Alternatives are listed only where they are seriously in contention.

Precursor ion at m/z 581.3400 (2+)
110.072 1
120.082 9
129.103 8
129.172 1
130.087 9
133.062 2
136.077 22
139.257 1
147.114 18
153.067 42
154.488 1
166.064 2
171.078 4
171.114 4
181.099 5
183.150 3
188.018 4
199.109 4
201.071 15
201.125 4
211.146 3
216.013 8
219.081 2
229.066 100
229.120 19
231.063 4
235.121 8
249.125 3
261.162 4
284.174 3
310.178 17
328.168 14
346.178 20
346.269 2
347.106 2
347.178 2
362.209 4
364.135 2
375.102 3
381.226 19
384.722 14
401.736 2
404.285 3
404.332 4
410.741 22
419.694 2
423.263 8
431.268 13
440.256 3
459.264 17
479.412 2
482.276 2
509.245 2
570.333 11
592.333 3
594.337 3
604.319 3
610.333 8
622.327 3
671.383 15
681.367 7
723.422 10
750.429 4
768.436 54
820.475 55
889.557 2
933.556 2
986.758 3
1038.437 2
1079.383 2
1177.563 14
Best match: LDIPLQTPHK
Certainty: 99%
PTMs: none; Calculated monoisotopic mass: 1160.6554 Da; Mass error: +8.7 ppm; Bonds covered: 8 of 9; Order taken from the database: L1-D2
Peak labels: 147.114 [y1]; 284.174 [y2]; 381.226 [y3]; 482.276 [y4]; 610.333 [y5]; 723.422 [y6]; 362.209 [y6++]; 820.475 [y7]; 410.741 [y7++]; 933.556 [y8]; 229.120 [b2]; 129.103 [y1-H2O]; 130.087 [y1-NH3]; 592.333 [y5-H2O]; 401.736 [y7-H2O++]; 201.125 [a2]; 440.256 [internal-PLQT]; 110.072 [immonium H]

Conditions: The sample was prepared from Homo sapiens. For these spectra the fragmentation method was HCD.